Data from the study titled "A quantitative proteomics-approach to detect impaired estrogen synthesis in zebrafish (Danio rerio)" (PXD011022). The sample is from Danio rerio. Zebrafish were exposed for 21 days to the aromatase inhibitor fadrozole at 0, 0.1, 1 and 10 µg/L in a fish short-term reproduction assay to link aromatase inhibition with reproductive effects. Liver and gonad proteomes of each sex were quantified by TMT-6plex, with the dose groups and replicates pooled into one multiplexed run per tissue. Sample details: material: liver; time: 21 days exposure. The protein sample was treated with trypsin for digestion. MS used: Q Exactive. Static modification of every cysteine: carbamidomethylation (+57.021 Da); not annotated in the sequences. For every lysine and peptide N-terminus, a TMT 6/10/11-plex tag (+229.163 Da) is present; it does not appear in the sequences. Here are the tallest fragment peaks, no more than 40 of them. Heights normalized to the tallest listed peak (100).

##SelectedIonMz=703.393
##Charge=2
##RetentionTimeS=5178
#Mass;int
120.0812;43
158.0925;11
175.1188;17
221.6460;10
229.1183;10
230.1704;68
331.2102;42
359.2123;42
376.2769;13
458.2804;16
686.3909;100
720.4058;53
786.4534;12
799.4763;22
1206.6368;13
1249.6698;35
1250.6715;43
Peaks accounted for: 175.1188 [y1+]; 331.2102 [y3+]; 720.4058 [y6+]; 359.2123 [b1+]; 458.2804 [b2+]; 686.3909 [b4+]; 799.4763 [b5+]; 158.0925 [y1-NH3+]; 229.1183 [int(ID)]; 120.0812 [F immonium]; 230.1704 [cleaved tag]
First choice: EVIDIFEGVR
Posterior probability: 0.99
Modified residues: only the fixed ones
Intensity explained: 77%
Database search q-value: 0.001
Source protein: Succinate--CoA ligase [GDP-forming] subunit beta, mitochondrial (suclg2, F1R7X5)
Location: 191-200
Neutral mass: 1404.771 Da
Residues whose order the peaks leave open: I3-D4, F6-E7, G8-V9